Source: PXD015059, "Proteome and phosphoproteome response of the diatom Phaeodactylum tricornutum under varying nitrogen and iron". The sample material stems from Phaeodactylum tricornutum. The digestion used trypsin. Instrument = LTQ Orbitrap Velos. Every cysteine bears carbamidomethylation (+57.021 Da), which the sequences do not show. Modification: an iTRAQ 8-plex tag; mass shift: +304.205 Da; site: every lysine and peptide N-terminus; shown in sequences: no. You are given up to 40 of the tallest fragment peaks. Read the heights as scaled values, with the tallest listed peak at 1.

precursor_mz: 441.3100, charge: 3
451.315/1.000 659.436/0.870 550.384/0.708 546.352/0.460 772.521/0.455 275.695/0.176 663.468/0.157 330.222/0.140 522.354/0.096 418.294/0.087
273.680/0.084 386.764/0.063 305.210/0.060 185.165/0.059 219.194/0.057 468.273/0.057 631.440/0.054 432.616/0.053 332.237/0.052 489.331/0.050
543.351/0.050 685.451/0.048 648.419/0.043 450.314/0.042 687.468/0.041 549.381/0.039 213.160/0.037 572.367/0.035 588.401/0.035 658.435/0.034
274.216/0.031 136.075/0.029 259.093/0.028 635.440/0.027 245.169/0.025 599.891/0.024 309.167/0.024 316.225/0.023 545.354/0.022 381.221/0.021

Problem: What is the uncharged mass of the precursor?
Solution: 1320.908 Da, calculated as (m/z − 1.00728) × 3.

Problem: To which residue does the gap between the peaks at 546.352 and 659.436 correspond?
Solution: The residue matching the gap of 113.084 is leucine or isoleucine (L/I), residue mass 113.084.

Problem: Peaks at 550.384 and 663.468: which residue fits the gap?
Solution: The difference is 113.084, which corresponds to leucine or isoleucine (L/I), residue mass 113.084.

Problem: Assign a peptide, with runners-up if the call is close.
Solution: IAGLLVK, 90%

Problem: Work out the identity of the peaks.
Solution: internal LV-CO (185.17) | internal LV (213.16) | y2++ (275.70) | whole tag (305.21) | y3++ (332.24) | b1 (418.29) | y1 (451.32) | b2 (489.33) | b3 (546.35) | y2 (550.38) | a4 (631.44) | b4 (659.44) | y3 (663.47) | b5 (772.52)

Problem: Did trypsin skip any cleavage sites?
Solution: The peptide contains none.

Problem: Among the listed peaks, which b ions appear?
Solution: b1, b2, b3, b4 and b5.

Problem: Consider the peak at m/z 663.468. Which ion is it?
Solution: m/z 663.468 is identified as y3, representing the last 3 residues (LVK), charge 1+.

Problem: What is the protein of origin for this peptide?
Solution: OPA3-like protein (PTTT1_LOCUS42866, A0A8J9SCK2), residues 4 to 10.